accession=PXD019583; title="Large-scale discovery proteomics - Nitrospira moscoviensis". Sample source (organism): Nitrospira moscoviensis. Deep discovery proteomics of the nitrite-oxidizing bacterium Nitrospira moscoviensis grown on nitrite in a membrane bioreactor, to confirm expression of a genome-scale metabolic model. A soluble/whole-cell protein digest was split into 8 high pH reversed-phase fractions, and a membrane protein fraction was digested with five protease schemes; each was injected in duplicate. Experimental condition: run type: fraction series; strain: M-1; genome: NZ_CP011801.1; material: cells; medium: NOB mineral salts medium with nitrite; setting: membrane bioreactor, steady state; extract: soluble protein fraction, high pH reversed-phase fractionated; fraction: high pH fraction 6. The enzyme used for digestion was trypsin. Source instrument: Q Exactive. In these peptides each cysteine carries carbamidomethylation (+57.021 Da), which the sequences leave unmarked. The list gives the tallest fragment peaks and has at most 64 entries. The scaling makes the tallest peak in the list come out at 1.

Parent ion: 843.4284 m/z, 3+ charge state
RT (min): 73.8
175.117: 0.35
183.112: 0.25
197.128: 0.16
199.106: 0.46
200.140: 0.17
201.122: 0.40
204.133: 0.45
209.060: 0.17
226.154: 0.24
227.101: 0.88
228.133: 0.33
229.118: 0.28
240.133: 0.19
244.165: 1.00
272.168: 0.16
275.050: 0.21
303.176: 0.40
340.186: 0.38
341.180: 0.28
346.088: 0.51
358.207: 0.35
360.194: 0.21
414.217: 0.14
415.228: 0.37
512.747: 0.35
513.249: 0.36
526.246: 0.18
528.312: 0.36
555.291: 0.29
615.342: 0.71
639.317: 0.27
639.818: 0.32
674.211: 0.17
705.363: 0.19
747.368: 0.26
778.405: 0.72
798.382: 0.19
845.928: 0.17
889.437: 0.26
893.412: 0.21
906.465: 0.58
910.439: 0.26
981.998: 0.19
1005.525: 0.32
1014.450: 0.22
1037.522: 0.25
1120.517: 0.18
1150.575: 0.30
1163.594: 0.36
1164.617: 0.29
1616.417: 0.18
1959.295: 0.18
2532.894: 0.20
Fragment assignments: 244.17 -> y2 +PK, 358.21 -> y3 +N, 415.23 -> y4 +G, 528.31 -> y5 +L, 615.34 -> y6 +S, 778.41 -> y7 +Y, 906.47 -> y8 +Q, 1005.53 -> y9 +V, 1163.59 -> y11 +GT, 845.93 -> y15^2, 1037.52 -> y19^2, 1150.58 -> y21^2 +PE, 229.12 -> b2 +LD, 226.15 -> y2-H2O, 341.18 -> y3-NH3, 889.44 -> y8-NH3, 201.12 -> a2, 340.19 -> internal PEL
Peptide call: LDPELAQAHYNLGTVQYSLGNPK (confident)
Theoretical neutral mass: 2527.2707 Da
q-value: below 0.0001
Order taken from the database: L1-D2, P3-E4, L5-A8, H9-L12, G13-T14, P22-K23